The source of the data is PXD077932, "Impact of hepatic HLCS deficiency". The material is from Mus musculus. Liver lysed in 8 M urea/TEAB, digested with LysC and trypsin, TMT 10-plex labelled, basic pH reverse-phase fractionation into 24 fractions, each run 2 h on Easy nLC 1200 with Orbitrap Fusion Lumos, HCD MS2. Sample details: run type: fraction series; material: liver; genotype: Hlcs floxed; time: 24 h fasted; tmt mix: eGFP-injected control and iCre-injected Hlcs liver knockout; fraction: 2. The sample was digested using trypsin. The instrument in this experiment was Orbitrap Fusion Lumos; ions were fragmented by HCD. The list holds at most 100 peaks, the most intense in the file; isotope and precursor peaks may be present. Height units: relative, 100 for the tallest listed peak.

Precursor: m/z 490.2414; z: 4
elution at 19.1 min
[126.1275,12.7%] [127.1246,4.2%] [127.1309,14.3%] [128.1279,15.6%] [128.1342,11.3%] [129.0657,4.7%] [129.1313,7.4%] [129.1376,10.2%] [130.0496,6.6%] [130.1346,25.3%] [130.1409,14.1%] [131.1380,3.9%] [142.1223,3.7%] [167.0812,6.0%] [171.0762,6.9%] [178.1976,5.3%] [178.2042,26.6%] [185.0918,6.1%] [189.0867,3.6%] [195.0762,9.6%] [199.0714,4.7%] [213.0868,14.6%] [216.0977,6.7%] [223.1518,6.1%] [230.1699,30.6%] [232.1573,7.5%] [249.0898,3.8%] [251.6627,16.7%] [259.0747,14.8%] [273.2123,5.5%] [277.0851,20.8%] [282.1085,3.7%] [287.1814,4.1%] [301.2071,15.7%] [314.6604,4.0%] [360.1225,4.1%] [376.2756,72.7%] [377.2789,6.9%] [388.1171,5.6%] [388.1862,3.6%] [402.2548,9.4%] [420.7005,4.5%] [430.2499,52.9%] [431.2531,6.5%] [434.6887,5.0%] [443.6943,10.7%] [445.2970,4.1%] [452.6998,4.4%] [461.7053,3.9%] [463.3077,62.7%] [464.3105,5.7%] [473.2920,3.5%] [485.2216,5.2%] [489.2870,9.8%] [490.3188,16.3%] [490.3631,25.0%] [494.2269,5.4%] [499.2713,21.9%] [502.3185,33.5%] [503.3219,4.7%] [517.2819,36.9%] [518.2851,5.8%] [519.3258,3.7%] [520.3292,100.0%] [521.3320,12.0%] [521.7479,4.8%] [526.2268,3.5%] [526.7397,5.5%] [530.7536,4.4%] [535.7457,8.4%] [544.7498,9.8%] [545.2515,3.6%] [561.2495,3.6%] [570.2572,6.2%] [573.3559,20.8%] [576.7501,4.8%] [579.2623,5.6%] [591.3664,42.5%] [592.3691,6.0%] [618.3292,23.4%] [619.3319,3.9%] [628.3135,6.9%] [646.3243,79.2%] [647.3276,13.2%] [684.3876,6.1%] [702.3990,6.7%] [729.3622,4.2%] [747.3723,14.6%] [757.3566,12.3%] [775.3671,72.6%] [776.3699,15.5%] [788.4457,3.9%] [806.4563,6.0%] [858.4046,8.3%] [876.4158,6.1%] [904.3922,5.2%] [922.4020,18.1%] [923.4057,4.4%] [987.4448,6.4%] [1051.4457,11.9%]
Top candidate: [+229.1629]-AESEEM[+15.9949]ETSQAGSK[+229.1629]
Reliability: secure, 99%
Elemental formula: C73[13C]8H134N18[15N]2O33S
Calculated monoisotopic mass: 1956.9352 Da
Error: +0.7 ppm
Share of listed intensity explained: 80%
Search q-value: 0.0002
From protein: Heat shock 70 kDa protein 4 (Hspa4, Q61316)
Protein positions: 546-559
Taxon: Mus musculus
Order not shown by the fragments: S9-Q10
Peak annotations:
reporter ion: 126.1275
reporter ion: 127.1246
reporter ion: 127.1309
reporter ion: 128.1279
reporter ion: 128.1342
internal AG: 129.0657
reporter ion: 129.1313
reporter ion: 129.1376
reporter ion: 130.1346
reporter ion: 130.1409
reporter ion: 131.1380
internal TS-H2O: 171.0762
internal TS: 189.0867
internal SQ: 216.0977
y2-H2O²⁺: 223.1518
tag ion: 230.1699
y2²⁺: 232.1573
internal EM[+15.9949]-CO: 249.0898
y3-H2O²⁺: 251.6627
internal EM[+15.9949]-H2O: 259.0747
a1: 273.2123
internal EM[+15.9949]: 277.0851
y4-H2O²⁺: 287.1814
b1: 301.2071
y1: 376.2756
y1 13C: 377.2789
a2: 402.2548
b2: 430.2499
b2 13C: 431.2531
y2-H2O: 445.2970
y2: 463.3077
y2 13C: 464.3105
b3-H2O: 499.2713
y3-H2O: 502.3185
y3-H2O 13C: 503.3219
b3: 517.2819
b3 13C: 518.2851
y3: 520.3292
y3 13C: 521.3320
y4-H2O: 573.3559
y4: 591.3664
y4 13C: 592.3691
a4: 618.3292
a4 13C: 619.3319
b4-H2O: 628.3135
b4: 646.3243
b4 13C: 647.3276
y5-NH3: 702.3990
a5: 747.3723
b5-H2O: 757.3566
b5: 775.3671
b5 13C: 776.3699
y6-H2O: 788.4457
y6: 806.4563
b6-CH4SO: 858.4046
b6-H2O: 904.3922
b6: 922.4020
b6 13C: 923.4057
b7-CH4SO: 987.4448
b7: 1051.4457